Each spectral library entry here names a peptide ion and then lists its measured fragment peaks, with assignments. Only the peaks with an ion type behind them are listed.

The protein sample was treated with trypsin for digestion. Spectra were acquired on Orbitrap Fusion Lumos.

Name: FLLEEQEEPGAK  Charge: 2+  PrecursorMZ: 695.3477
129.102	76	y1-H2O
130.086	19	y1-NH3
147.113	24	y1
226.119	19	int. PGA
233.165	81	a2
258.146	14	y3-NH3
261.160	64	b2
372.225	100	y4
630.312	17	y6
887.412	38	y8
1016.462	43	y9
1129.537	53	y10
Certainty: 99%

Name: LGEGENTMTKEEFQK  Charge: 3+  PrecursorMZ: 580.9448
143.118	23	a2
147.113	71	y1
171.113	63	b2
244.095	29	int. GEG
258.145	38	y2-NH3
422.243	26	y3
551.285	20	y4
628.305	21	y10++
680.324	29	y5
721.338	35	y12++
721.839	36	y12++ iso1
777.350	27	y13-NH3++
805.361	16	y14-H2O++
805.860	28	y14-NH3++
808.418	27	y6
814.371	100	y14++
909.468	56	y7
1040.507	39	y8
1141.556	25	y9
Certainty: 99%

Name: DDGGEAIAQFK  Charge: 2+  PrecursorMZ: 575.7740
120.081	78	imm F
129.102	50	y1-H2O
130.086	17	y1-NH3
147.113	38	y1
185.129	13	int. AI
187.072	13	int. GE
200.104	17	int. AQ
203.067	47	a2
231.062	66	b2
244.094	27	int. GGE
288.084	19	b3
294.183	59	y2
315.131	17	int. GGEA
327.094	13	b4-H2O
345.105	20	b4
404.231	17	y3-H2O
405.216	25	y3-NH3
422.242	22	y3
493.279	100	y4
527.175	13	b6-H2O
606.363	57	y5
677.401	98	y6
806.442	29	y7
807.444	30	y7 iso1
863.463	29	y8
920.488	60	y9
Certainty: 99%